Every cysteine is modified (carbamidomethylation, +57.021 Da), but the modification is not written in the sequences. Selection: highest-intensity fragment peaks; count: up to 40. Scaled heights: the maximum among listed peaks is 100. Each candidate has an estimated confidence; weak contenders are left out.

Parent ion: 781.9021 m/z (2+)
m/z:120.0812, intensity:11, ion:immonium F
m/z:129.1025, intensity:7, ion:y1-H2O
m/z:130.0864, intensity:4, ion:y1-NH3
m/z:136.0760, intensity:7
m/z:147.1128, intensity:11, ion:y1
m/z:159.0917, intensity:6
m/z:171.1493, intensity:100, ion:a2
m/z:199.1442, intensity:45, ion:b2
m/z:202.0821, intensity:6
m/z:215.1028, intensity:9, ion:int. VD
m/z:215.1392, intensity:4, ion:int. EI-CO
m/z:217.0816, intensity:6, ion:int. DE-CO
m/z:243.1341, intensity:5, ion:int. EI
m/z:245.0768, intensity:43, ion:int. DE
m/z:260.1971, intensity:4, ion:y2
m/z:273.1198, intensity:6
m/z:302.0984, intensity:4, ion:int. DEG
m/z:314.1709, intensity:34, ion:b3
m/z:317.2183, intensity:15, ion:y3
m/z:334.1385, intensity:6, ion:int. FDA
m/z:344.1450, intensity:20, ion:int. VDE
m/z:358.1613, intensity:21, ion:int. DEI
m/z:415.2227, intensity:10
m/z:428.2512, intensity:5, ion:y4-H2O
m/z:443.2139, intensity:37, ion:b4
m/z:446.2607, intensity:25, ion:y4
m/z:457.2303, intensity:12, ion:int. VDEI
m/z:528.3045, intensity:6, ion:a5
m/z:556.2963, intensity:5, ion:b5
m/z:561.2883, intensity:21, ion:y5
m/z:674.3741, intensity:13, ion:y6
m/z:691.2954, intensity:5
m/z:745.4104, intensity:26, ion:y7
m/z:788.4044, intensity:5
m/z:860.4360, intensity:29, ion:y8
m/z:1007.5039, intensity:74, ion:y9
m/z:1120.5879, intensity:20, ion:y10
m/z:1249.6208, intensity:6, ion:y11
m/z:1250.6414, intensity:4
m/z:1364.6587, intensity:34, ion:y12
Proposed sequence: VVDEIFDAIDEGLK
Confidence in the match: 0.99
Next best: nothing close
Modifications: none
Mass error: +1.3 ppm
Explained intensity: 93%
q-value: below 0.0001
Protein match: Apolipophorins (Q9U943)
Precursor neutral mass: 1561.790 Da
Order not fixed by the main ion series: none

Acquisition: Digestion was done with trypsin. Mass spectrometer: Q Exactive HF.